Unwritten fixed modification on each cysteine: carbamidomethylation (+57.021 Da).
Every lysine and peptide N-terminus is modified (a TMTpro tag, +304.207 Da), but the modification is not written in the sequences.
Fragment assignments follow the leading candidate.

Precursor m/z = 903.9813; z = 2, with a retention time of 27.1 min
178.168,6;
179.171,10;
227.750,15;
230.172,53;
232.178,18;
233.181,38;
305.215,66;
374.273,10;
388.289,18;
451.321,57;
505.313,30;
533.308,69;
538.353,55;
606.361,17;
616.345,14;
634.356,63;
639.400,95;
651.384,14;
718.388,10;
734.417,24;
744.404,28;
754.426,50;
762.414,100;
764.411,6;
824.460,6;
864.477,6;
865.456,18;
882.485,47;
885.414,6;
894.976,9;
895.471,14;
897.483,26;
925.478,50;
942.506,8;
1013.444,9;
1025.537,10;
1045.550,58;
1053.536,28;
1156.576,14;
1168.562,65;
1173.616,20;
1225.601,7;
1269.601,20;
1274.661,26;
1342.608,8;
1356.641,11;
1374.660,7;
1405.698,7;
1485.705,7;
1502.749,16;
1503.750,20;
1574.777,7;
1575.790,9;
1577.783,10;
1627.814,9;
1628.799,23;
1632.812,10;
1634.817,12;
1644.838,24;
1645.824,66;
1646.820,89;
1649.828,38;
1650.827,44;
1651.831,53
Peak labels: 451.32 -> y1 +K, 538.35 -> y2 +S, 639.40 -> y3 +T, 754.43 -> y4 +D, 882.49 -> y5 +Q, 1045.55 -> y6 +Y, 1173.62 -> y7 +Q, 1274.66 -> y8 +T, 1405.70 -> y9 +M, 533.31 -> b2 +PM, 634.36 -> b3 +T, 762.41 -> b4 +Q, 925.48 -> b5 +Y, 1053.54 -> b6 +Q, 1168.56 -> b7 +D, 1269.60 -> b8 +T, 1356.64 -> b9 +S, 864.48 -> y5-H2O, 865.46 -> y5-NH3, 1156.58 -> y7-NH3, 616.35 -> b3-H2O, 744.40 -> b4-H2O, 374.27 -> a1, 505.31 -> a2, 606.36 -> a3, 734.42 -> a4, 897.48 -> a5, 1025.54 -> a6, 894.98 -> p-H2O^2, 895.47 -> p-NH3^2, 305.22 -> whole tag
Interpretation: PMTQYQDTSK
How sure: 99%
Also possible: nothing close
Calculated monoisotopic mass: 1805.9479 Da; Cleavages seen: 9 of 9; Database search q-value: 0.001; Protein: Survival of motor neuron-related-splicing factor 30 (SMNDC1, O75940); Protein positions: 220-229; Neutral mass: 1805.948 Da; Residues the ladder does not order: none

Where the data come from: In terms of species, the sample is from Homo sapiens. The sample: material: cells. The protease here was trypsin. MS2 fragmentation method: HCD.